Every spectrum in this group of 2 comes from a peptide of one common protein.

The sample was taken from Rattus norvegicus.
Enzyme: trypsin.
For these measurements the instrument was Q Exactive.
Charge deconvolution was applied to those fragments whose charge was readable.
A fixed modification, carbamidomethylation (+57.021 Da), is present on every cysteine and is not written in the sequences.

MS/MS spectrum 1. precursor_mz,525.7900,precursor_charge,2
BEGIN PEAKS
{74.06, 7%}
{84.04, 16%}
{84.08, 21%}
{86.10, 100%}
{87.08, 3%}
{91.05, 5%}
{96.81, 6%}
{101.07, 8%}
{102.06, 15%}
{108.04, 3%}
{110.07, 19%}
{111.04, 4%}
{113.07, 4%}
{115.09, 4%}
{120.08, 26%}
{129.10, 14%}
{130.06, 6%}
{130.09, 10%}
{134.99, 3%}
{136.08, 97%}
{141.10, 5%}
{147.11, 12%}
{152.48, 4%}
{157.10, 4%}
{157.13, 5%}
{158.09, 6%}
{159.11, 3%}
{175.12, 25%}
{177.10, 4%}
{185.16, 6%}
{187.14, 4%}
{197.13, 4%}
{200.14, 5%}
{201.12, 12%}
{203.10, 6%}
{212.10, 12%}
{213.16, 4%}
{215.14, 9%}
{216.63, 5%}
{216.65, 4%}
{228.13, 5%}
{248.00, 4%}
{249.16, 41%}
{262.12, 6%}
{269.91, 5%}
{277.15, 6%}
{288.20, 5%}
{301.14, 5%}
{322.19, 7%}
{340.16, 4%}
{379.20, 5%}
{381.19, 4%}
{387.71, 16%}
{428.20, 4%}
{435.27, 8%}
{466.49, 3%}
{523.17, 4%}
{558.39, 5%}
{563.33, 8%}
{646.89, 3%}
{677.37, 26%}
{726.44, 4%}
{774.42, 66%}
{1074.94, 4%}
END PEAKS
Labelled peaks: 175.12 [y1 +R] | 322.19 [y2 +F] | 435.27 [y3 +L] | 563.33 [y4 +Q] | 677.37 [y5 +N] | 774.42 [y6 +P] | 387.71 [y6++] | 277.15 [b2 +YL] | 158.09 [y1-NH3] | 379.20 [y6-NH3++] | 249.16 [a2] | 212.10 [int. PN] | 340.16 [int. PNQ] | 84.04 [Imm-Q-NH3] | 86.10 [Imm-L/I] | 101.07 [Imm-Q] | 120.08 [Imm-F] | 136.08 [Imm-Y]
Interpretation: YLPNQLFR - very high

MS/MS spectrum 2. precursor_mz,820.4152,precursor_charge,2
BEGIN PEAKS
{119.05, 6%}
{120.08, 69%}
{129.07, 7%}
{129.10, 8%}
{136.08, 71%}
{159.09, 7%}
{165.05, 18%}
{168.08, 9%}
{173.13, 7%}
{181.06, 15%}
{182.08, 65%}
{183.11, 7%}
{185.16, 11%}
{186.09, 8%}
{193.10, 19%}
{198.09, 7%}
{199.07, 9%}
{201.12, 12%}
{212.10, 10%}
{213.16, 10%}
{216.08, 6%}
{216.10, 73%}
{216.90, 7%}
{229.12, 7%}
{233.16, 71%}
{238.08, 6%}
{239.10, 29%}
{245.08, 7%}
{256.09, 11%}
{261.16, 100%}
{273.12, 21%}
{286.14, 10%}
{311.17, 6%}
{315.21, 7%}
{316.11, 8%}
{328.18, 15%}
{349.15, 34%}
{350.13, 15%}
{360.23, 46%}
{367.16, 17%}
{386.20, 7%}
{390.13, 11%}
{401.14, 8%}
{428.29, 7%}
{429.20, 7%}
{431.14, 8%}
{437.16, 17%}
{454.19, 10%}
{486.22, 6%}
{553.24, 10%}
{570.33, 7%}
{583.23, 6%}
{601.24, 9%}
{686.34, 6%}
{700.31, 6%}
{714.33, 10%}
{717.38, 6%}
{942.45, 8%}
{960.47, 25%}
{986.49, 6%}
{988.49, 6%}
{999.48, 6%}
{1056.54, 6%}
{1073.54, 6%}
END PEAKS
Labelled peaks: 182.08 [y1 +Y] | 239.10 [y2 +G] | 367.16 [y3 +Q] | 454.19 [y4 +S] | 261.16 [b2 +FL] | 360.23 [b3 +V] | 717.38 [b6 +LDE] | 960.47 [b9 +ADG] | 1073.54 [b10 +L] | 349.15 [y3-H2O] | 350.13 [y3-NH3] | 437.16 [y4-NH3] | 570.33 [b5-H2O] | 942.45 [b9-H2O] | 233.16 [a2] | 173.13 [int. LS-CO] | 183.11 [int. LS-H2O] | 185.16 [int. LV-CO] | 186.09 [int. QG] | 198.09 [int. SQ-H2O] | 201.12 [int. LS] | 213.16 [int. LV] | 216.10 [int. SQ] | 229.12 [int. LD] | 245.08 [int. DE] | 273.12 [int. SQG] | 286.14 [int. DGL] | 316.11 [int. DEA] | 328.18 [int. VLD] | 386.20 [int. LSQG] | 429.20 [int. LDEA] | 431.14 [int. DEAD] | 120.08 [Imm-F] | 136.08 [Imm-Y]
Interpretation: FLVLDEADGLLSQGY - very high

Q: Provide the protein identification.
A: ATP-dependent RNA helicase DDX1 (Ddx1, Q641Y8).

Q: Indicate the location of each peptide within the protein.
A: FLVLDEADGLLSQGY (366-380), YLPNQLFR (731-738).

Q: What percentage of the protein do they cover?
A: Covered residues: 23/740 (3%).